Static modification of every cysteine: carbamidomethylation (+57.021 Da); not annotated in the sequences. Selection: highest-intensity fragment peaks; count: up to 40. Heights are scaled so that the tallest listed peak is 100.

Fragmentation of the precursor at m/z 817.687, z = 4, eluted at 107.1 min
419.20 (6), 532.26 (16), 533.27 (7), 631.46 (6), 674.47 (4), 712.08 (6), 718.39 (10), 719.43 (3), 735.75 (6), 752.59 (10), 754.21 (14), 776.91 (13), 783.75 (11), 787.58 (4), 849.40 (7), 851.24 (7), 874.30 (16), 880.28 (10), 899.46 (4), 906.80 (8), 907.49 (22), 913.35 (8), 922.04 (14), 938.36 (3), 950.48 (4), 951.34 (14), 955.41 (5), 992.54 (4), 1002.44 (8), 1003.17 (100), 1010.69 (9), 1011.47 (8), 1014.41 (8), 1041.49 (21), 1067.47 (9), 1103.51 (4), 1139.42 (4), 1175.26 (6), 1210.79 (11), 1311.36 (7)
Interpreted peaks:
y3	419.20
y4	532.26
y5	631.46
y6	718.39
y7	849.40
y26+++	922.04
b15++	787.58
b19++	1010.69
b20++	1067.47
b22++	1139.42
b23+++	783.75
b10-NH3	992.54
y4 13C	533.27
y6 13C	719.43
Proposed peptides: {"ASKFANAVGYPVLVRPSYVLSGAAMSVIRDE": 0.90}
Modifications: none
Elemental formula: C147H235N39O43S
Calculated monoisotopic mass: 3266.7122 Da
Explained intensity: 25%
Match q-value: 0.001
Neutral mass: 3266.719 Da
Order taken from the database: A1-A5, N6-R15, P16-V19, S21-G22, R29-E31

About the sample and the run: Organism of origin: Schizosaccharomyces pombe OY26. Sample conditions: strain: oy26; material: whole cell lysate; extract: in-gel digest with GluC. The peptides come from proteins digested with Glu-C. Precursors were fragmented using CID; instrument: LTQ Orbitrap Elite. MS2 resolution: low (0.5 m/z tolerance).